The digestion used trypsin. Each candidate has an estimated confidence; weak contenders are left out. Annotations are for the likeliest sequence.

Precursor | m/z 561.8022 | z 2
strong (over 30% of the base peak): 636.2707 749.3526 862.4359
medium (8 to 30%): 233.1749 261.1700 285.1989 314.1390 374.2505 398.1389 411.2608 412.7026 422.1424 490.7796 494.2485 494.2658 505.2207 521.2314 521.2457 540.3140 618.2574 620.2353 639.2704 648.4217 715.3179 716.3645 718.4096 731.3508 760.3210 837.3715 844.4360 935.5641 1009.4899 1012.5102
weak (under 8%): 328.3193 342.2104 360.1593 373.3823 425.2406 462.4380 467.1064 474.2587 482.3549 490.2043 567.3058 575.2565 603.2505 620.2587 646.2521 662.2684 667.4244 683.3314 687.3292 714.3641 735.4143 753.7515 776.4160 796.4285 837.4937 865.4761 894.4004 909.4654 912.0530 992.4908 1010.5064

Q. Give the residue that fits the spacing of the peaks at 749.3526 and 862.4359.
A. The difference is 113.0833, which corresponds to leucine or isoleucine (L/I), residue mass 113.0841.

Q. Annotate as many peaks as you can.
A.
521.2457: y4
636.2707: y5 +D
749.3526: y6 +I
862.4359: y7 +L
1009.4899: y8 +F
374.2505: b3 +IFL
618.2574: y5-H2O
731.3508: y6-H2O
844.4360: y7-H2O
992.4908: y8-NH3
360.1593: int IDM

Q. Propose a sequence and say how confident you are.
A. IFLIDMNEK (confidence 99%)

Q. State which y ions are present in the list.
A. y4, y5, y6, y7 and y8.

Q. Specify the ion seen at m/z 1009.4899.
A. m/z 1009.4899 corresponds to y8, i.e. the last 8 residues (FLIDMNEK), charge 1+.

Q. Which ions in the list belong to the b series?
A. b3.

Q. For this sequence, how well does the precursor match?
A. Error in ppm: +9.6 (calculated m/z 561.7968).